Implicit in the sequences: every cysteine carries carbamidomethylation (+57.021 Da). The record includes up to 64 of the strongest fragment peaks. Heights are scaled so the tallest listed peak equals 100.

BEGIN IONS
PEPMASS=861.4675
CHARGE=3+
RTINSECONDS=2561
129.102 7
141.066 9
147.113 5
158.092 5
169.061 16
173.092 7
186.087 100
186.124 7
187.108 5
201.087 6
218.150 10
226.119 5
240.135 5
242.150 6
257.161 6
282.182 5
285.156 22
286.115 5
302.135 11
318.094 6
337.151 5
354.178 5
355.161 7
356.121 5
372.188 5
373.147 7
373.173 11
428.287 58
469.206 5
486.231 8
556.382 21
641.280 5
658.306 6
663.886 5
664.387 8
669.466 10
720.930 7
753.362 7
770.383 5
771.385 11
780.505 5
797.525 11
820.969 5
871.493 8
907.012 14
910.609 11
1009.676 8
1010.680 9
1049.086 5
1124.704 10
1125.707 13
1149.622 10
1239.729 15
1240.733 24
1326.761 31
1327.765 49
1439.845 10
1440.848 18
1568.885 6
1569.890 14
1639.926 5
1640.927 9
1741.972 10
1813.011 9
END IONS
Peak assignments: 186.087 [b2] | 1327.765 [y12] | 1240.733 [y11] | 285.156 [b3] | 1440.848 [y13] | 169.061 [b2-NH3] | 1569.890 [y14] | 907.012 [y17²⁺] | 373.173 [internal-ATAE] | 302.135 [internal-TAE] | 1149.622 [y22²⁺] | 1741.972 [y16] | 1813.011 [y17] | 1640.927 [y15] | 486.231 [b5] | 664.387 [y12²⁺] | 871.493 [y16²⁺] | 173.092 [internal-AT] | 373.147 [internal-SNGN] | 720.930 [y13²⁺] | 355.161 [b4-NH3] | 186.124 [y2-H2O] | 753.362 [b8-NH3] | 129.102 [y1-H2O] | 201.087 [internal-AE] | 242.150 [internal-LQ] | 257.161 [a3] | 158.092 [a2] | 354.178 [b4-H2O] | 286.115 [internal-NGN] | 770.383 [b8] | 1049.086 [y20²⁺] | 820.969 [y15²⁺] | 147.113 [y1] | 372.188 [b4] | 469.206 [b5-NH3] | 187.108 [y2-NH3]
Best candidate: ANVSNGNIATAEISNDVLQLKP(ox)LGK (65%)
Precursor neutral mass: 2581.381 Da

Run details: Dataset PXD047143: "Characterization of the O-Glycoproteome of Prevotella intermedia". In terms of species, the sample is from Prevotella intermedia ATCC 25611 = DSM 20706. Experimental condition: strain: ATCC 25611. Digestion was done with trypsin. The experiment used Orbitrap Fusion Lumos as its mass spectrometer.